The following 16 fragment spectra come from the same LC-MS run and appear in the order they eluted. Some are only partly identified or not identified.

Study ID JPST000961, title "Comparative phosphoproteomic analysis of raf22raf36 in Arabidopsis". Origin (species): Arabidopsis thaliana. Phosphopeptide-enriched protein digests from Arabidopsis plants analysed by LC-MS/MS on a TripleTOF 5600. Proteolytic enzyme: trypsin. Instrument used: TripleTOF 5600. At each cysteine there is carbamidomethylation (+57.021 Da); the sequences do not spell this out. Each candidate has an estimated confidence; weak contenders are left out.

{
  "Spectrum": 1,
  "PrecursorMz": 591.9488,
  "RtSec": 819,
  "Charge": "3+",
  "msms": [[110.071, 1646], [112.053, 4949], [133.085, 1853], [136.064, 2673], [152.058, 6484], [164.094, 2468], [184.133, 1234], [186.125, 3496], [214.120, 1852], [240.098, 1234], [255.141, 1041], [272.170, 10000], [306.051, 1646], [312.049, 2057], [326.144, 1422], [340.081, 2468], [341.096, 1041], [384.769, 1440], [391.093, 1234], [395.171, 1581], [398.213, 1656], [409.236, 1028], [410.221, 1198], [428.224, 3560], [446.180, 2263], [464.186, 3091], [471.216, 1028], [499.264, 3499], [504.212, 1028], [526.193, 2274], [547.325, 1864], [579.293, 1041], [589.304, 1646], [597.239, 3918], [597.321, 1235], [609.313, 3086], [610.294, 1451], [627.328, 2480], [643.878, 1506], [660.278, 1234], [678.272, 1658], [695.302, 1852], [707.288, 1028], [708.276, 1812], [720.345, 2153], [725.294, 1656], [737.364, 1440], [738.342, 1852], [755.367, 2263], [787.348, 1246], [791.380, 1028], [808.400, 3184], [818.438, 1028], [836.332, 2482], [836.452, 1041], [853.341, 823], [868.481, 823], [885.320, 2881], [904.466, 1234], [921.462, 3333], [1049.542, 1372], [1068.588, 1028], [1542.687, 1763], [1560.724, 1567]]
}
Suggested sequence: NVEQHSLLQQASS[Phospho]PR, 98%
Peak annotations: y2 (272.170), y4 (526.193), y5 (597.239), y6 (725.294), y7 (853.341), y13 (1560.724), b2 (214.120), b4 (471.216), b6 (695.302), b7 (808.400), b8 (921.462), b9 (1049.542), b10++ (589.304), y2-NH3 (255.141), y4-H3PO4 (428.224), y5-H3PO4 (499.264), y6-H3PO4 (627.328), y6-H2O (707.288), y6-NH3 (708.276), y7-H3PO4 (755.367), y7-NH3 (836.332), y10-H3PO4 (1068.588), y13-H2O (1542.687), b6-NH3 (678.272), b7-NH3 (791.380), b8-NH3 (904.466), a2 (186.125), H immonium (110.071)

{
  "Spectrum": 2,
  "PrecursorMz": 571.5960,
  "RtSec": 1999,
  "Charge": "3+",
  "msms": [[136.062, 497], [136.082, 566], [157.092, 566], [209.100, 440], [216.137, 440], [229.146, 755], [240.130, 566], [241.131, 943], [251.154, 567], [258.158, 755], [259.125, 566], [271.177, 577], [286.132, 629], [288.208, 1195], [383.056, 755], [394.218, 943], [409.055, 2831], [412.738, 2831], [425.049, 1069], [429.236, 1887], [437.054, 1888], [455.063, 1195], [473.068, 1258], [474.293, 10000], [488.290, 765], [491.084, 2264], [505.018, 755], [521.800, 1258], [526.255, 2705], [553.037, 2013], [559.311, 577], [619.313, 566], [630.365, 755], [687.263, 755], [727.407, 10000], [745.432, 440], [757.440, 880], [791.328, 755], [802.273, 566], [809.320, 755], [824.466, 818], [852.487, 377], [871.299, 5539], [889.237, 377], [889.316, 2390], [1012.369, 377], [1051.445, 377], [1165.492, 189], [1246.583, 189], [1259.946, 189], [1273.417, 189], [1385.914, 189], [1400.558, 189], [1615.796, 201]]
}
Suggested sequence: TRS[Phospho]FDDSPPAAAELR, 98%
Peak annotations: y2 (288.208), y4 (488.290), y5 (559.311), y6 (630.365), y7 (727.407), y8 (824.466), y8++ (412.738), b2 (258.158), b5 (687.263), b6 (802.273), b7 (889.316), y2-NH3 (271.177), b2-NH3 (241.131), b7-H3PO4 (791.328), b7-H2O (871.299)

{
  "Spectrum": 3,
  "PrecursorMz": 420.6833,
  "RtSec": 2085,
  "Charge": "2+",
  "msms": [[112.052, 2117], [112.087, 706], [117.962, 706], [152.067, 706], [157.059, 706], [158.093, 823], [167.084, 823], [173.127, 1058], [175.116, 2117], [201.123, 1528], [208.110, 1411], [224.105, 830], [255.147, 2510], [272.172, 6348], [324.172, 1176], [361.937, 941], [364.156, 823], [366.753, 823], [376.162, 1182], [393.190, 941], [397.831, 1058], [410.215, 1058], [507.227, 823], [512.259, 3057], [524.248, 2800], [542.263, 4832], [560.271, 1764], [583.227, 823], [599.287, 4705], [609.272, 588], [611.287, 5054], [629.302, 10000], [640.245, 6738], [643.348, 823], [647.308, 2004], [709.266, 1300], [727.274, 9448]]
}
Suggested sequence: ISGGSS[Phospho]PR, 90% / ISGGS[Phospho]SPR, 10%
Peak annotations for the first candidate: y1 (175.116), y2 (272.172), y5 (583.227), y6 (640.245), y7 (727.274), b2 (201.123), y1-NH3 (158.093), y2-NH3 (255.147), y6-H3PO4 (542.263), y7-H3PO4 (629.302), y7-H2O (709.266), a2 (173.127), R-NH3 immonium (112.087)

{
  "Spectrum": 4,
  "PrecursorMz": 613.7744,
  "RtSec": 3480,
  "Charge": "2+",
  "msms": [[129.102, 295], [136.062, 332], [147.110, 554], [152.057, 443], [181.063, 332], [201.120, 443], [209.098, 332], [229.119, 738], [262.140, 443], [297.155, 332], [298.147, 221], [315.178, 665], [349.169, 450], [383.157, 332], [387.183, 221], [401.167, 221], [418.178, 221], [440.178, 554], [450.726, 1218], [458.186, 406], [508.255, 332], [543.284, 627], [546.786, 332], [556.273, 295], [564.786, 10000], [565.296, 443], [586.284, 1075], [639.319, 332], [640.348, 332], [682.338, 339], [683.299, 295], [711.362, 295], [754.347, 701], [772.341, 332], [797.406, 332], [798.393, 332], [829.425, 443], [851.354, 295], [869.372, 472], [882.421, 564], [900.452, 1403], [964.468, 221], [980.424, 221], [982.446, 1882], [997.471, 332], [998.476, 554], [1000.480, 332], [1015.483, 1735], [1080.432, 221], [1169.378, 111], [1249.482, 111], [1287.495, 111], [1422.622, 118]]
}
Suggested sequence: LDASRPAS[Phospho]SDK, 75% / LDASRPASS[Phospho]DK, 25%
Peak annotations for the first candidate: y1 (147.110), y2 (262.140), y3 (349.169), b2 (229.119), b4 (387.183), b5 (543.284), b6 (640.348), b7 (711.362), b10 (1080.432), y1-H2O (129.102), y6-H3PO4 (586.284), y8-H3PO4 (829.425), y9-H3PO4 (900.452), y9-H2O (980.424), y9-H3PO4++ (450.726), y10-H3PO4 (1015.483), b10-H3PO4 (982.446), a2 (201.120), prec-H3PO4++ (564.786), internal ASR (315.178)

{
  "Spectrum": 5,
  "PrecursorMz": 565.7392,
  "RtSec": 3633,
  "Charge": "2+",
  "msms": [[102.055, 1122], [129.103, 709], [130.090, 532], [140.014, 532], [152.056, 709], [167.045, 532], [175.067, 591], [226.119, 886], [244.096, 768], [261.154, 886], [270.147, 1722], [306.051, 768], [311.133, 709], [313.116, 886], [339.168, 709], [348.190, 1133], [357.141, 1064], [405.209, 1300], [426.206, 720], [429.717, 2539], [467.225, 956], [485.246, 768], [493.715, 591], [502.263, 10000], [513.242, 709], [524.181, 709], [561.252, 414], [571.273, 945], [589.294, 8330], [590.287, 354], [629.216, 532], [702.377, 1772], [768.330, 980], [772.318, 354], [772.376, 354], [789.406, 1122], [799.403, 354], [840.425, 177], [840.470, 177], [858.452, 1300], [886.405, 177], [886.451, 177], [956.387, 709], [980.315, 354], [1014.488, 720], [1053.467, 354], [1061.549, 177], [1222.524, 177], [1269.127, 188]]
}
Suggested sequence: SSS[Phospho]SLSPGSNK, 90%
Peak annotations: y2 (261.154), y3 (348.190), y4 (405.209), y5 (502.263), y6 (589.294), y7 (702.377), y8 (789.406), b6 (629.216), y1-H2O (129.103), y8-NH3 (772.376), y9-H3PO4++ (429.717), b3-H3PO4 (244.096), b5-H2O (524.181)

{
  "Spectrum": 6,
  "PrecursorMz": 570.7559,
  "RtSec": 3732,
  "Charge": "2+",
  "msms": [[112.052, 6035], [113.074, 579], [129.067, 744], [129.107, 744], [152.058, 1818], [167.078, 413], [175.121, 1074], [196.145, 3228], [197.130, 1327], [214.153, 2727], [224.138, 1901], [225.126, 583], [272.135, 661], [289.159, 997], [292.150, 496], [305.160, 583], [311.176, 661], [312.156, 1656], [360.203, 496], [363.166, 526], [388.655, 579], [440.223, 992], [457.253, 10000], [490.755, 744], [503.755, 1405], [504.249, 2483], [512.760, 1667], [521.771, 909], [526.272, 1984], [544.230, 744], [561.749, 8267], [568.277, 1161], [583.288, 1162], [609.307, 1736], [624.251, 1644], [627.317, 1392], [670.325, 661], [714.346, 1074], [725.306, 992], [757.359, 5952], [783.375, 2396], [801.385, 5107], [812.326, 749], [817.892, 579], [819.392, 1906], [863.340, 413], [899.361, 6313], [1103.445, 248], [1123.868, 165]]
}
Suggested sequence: QISSTS[Phospho]PANR, 99%
Peak annotations: y1 (175.121), y2 (289.159), y3 (360.203), y4 (457.253), y5 (624.251), y6 (725.306), y7 (812.326), y8 (899.361), y2-NH3 (272.135), y4-NH3 (440.223), y5-H3PO4 (526.272), y6-H3PO4 (627.317), y7-H3PO4 (714.346), y8-H3PO4 (801.385), b2-H2O (224.138), b2-NH3 (225.126), b3-H2O (311.176), b3-NH3 (312.156), a2 (214.153), prec-H3PO4++ (521.771), prec-H2O++ (561.749)

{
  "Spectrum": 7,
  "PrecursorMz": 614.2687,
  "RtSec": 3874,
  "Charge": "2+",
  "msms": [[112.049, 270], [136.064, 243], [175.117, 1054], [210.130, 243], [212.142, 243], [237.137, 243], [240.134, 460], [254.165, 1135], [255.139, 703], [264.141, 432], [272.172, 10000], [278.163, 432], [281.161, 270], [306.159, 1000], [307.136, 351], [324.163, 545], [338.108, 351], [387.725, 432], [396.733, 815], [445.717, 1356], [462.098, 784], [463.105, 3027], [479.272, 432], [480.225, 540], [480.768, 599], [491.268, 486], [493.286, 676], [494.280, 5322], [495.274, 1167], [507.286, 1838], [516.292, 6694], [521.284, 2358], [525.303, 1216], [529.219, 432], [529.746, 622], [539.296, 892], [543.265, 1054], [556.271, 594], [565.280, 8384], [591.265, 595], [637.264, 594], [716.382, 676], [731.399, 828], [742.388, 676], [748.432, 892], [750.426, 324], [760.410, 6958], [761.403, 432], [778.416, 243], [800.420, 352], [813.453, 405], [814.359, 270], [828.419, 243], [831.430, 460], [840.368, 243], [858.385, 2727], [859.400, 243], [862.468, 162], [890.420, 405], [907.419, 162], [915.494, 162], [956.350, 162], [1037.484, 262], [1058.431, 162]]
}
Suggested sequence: VAS[Phospho]PRPTS[Phospho]PR, 98%
Peak annotations: y1 (175.117), y2 (272.172), y5 (637.264), y7 (890.420), y7++ (445.717), y8++ (529.219), b3 (338.108), b5 (591.265), b8 (956.350), y2-NH3 (255.139), y5-H3PO4 (539.296), y7-H3PO4++ (396.733), y8-H3PO4++ (480.225), b3-H3PO4 (240.134), b5-H3PO4 (493.286), b8-H3PO4 (858.385), prec-H3PO4++ (565.280)

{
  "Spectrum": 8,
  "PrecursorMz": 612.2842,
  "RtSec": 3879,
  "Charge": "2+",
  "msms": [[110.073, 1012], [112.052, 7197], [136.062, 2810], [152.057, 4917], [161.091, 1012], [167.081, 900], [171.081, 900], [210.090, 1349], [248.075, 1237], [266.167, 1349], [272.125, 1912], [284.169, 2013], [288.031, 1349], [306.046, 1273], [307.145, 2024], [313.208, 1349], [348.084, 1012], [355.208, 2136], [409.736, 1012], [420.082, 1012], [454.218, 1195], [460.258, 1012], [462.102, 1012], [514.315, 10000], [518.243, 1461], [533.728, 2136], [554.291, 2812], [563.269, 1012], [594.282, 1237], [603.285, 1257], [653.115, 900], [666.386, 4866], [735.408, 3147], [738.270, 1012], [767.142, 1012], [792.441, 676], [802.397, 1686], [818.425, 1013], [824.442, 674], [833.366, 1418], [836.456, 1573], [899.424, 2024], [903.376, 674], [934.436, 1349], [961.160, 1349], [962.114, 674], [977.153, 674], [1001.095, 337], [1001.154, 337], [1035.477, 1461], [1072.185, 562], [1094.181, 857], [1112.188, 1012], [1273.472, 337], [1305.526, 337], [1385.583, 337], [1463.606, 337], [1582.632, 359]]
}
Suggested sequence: TSTTS[Phospho]PTIAHK, 95%
Peak annotations: y2 (284.169), y3 (355.208), y6 (666.386), y8 (934.436), y9 (1035.477), y9++ (518.243), y7-H3PO4 (735.408), y8-H3PO4 (836.456), b3-H2O (272.125), b7-H2O (738.270), a2 (161.091), prec-H2O++ (603.285), H immonium (110.073)

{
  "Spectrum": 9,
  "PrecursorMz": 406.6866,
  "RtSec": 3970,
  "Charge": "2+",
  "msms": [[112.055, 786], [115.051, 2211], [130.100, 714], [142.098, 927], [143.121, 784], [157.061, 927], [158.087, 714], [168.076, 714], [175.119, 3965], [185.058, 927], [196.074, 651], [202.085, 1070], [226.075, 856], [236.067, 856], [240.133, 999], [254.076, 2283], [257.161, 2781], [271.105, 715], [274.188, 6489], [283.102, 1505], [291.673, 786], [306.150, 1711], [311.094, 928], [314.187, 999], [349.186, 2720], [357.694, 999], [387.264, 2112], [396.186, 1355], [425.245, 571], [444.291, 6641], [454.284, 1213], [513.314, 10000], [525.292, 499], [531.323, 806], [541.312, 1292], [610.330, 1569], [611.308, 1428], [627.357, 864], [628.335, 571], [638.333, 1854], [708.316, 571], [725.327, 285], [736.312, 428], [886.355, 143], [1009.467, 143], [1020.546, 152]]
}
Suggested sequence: SNS[Phospho]GIVR, 85% / S[Phospho]NSGIVR, 10%
Peak annotations for the first candidate: y1 (175.119), y2 (274.188), y3 (387.264), y4 (444.291), y5++ (306.150), y6 (725.327), b2 (202.085), y2-NH3 (257.161), y5-H3PO4 (513.314), y6-H3PO4 (627.357), y6-NH3 (708.316), y6-H3PO4++ (314.187), b2-NH3 (185.058), b3-H3PO4 (271.105), prec-H3PO4++ (357.694)

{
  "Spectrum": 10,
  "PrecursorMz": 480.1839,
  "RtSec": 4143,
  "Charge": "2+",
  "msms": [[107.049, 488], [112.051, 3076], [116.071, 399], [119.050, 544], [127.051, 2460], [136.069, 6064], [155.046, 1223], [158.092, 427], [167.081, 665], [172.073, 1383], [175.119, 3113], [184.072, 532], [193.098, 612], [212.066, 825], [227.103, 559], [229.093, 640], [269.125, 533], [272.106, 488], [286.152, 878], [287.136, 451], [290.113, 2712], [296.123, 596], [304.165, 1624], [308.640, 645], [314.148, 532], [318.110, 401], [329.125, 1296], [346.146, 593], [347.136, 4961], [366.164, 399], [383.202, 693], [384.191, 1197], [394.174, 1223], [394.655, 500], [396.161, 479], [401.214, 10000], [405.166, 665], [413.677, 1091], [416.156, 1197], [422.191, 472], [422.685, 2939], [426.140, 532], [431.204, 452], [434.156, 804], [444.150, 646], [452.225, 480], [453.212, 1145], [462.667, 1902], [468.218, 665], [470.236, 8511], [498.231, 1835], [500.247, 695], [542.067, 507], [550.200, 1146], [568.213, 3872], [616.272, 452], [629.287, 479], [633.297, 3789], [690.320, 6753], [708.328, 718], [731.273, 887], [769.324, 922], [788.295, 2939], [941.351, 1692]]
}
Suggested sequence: GNGYS[Phospho]PER, 99%
Peak annotations: y1 (175.119), y2 (304.165), y3 (401.214), y4 (568.213), y5 (731.273), y6 (788.295), y6++ (394.655), b2 (172.073), b3 (229.093), y1-NH3 (158.092), y2-H2O (286.152), y2-NH3 (287.136), y3-H2O (383.202), y3-NH3 (384.191), y4-H3PO4 (470.236), y4-H2O (550.200), y5-H3PO4 (633.297), y6-H3PO4 (690.320), b2-NH3 (155.046), b3-NH3 (212.066), prec-H3PO4++ (431.204), internal PE (227.103)

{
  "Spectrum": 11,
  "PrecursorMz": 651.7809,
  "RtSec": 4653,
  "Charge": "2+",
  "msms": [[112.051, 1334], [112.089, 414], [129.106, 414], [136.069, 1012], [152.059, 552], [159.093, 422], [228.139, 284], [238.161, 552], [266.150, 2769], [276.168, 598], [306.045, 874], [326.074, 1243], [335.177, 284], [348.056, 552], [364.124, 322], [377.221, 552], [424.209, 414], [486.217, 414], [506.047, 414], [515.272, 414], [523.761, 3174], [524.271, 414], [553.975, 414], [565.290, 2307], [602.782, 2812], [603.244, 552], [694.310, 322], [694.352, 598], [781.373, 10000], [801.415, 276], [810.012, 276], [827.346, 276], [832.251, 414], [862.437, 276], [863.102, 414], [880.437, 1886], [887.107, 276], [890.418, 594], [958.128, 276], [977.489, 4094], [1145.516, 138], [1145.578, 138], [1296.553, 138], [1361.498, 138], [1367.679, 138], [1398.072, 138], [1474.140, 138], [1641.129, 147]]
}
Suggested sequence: SAS[Phospho]PVSESTTTR, 95%
Peak annotations: y2 (276.168), y3 (377.221), y5 (565.290), y7 (781.373), y8 (880.437), y9 (977.489), b3 (326.074), y8-H2O (862.437), y10-H3PO4++ (523.761), prec-H3PO4++ (602.782), internal S[Phospho]PV (364.124)

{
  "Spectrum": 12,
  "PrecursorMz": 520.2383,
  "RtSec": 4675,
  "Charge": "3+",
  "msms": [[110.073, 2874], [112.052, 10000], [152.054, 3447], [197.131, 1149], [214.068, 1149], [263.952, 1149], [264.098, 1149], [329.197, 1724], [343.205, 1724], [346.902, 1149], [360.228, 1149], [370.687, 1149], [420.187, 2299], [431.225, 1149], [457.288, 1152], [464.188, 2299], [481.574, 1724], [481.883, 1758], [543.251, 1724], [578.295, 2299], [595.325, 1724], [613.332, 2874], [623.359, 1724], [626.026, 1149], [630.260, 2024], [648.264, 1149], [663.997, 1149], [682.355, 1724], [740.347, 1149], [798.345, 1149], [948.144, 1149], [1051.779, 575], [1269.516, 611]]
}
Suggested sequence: HDGPGPSLSSS[Phospho]PGRK, 65% / HDGPGPSLSS[Phospho]SPGRK, 20%
Peak annotations for the first candidate: y3 (360.228), y4 (457.288), y7 (798.345), b5 (464.188), b7 (648.264), y3-NH3 (343.205), y6-H3PO4 (613.332), b7-H2O (630.260), H immonium (110.073)

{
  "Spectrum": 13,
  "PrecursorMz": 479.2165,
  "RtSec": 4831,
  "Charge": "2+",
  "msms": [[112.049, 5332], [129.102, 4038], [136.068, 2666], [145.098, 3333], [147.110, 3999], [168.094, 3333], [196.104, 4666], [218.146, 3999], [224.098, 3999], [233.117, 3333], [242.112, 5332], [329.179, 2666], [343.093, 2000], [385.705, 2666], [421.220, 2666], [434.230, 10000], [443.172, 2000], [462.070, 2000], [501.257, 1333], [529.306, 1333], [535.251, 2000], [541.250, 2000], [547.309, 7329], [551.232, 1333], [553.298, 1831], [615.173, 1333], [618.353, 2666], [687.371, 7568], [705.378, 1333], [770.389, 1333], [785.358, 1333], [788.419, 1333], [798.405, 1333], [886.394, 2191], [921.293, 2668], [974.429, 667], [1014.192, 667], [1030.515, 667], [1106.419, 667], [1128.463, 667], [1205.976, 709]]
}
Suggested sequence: AT[Phospho]SALSEAK, 85% / ATS[Phospho]ALSEAK, 15%
Peak annotations for the first candidate: y1 (147.110), y2 (218.146), y4 (434.230), y5 (547.309), y6 (618.353), y7 (705.378), y8 (886.394), y1-H2O (129.102), y3-H2O (329.179), y5-H2O (529.306), y7-H2O (687.371), y8-H3PO4 (788.419), b3-H3PO4 (242.112)

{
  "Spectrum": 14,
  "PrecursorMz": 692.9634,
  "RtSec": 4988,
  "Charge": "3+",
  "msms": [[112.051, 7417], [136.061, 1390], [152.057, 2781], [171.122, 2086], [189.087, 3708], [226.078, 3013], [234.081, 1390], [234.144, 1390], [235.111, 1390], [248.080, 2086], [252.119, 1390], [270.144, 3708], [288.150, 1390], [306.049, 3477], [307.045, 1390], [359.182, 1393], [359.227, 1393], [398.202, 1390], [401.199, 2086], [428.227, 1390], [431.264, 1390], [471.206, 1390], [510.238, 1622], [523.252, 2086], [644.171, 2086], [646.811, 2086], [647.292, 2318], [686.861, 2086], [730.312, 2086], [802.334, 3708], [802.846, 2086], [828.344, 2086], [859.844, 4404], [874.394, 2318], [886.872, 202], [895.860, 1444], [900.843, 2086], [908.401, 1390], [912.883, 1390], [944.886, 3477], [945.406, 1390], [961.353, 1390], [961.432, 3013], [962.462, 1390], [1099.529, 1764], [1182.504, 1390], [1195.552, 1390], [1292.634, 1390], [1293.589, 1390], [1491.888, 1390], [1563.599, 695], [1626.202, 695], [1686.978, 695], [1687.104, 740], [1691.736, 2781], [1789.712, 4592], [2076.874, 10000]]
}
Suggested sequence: TSVADGSS[Phospho]PPHSHNIEM[Oxidation]SK, 90% / TSVADGS[Phospho]SPPHSHNIEM[Oxidation]SK, 10%
Peak annotations for the first candidate: y2 (234.144), y7 (874.394), y8 (961.432), y10 (1195.552), y11++ (646.811), y12++ (730.312), y14++ (802.334), y15++ (859.844), y16 (1789.712), y17++ (944.886), b2 (189.087), y16-H3PO4 (1691.736), b3-H2O (270.144), b10-H2O (961.353), prec (2076.874)

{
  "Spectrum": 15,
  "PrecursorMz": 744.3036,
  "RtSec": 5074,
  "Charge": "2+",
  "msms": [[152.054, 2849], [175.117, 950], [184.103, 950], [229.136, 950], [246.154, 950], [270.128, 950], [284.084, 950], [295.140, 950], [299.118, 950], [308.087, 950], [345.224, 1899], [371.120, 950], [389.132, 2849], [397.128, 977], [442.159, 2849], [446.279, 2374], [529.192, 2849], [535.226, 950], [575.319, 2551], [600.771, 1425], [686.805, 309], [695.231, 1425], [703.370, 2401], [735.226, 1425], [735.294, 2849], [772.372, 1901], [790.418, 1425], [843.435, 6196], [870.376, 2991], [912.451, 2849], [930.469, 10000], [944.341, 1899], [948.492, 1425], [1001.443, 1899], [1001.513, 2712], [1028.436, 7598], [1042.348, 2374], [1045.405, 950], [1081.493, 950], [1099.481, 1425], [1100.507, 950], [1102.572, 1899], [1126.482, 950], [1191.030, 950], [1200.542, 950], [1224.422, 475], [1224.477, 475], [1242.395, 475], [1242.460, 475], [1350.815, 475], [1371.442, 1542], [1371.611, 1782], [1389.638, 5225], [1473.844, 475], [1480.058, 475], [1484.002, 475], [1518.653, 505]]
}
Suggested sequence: DGDTASAS[Phospho]QETVAR, 99%
Peak annotations: y1 (175.117), y2 (246.154), y3 (345.224), y4 (446.279), y5 (575.319), y6 (703.370), y7 (870.376), y9 (1028.436), y10 (1099.481), y11 (1200.542), y11++ (600.771), b4 (389.132), b10 (1042.348), b12 (1242.460), y8-H3PO4 (843.435), y9-H3PO4 (930.469), y10-H3PO4 (1001.513), b4-H2O (371.120), b5-H2O (442.159), b6-H2O (529.192), b10-H3PO4 (944.341), b11-H3PO4 (1045.405), b12-H2O (1224.422), prec-H2O++ (735.294)

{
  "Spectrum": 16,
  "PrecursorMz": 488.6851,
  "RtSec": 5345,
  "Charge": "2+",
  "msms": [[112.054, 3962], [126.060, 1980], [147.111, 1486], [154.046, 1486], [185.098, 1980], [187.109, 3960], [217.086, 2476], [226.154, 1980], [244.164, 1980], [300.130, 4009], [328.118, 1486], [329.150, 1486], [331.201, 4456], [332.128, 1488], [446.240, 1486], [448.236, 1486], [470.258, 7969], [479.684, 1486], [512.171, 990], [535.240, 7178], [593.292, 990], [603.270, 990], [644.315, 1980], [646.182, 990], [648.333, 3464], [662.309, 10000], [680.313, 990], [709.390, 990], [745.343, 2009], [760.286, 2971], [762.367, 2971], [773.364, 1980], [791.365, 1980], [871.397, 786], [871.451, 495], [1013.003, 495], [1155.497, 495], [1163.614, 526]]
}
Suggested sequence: SES[Phospho]FDSPK, 98%
Peak annotations: y1 (147.111), y2 (244.164), y3 (331.201), y5 (593.292), y6 (760.286), b2 (217.086), b5 (646.182), y2-H2O (226.154), y6-H3PO4 (662.309), y7-H3PO4 (791.365), prec-H2O++ (479.684)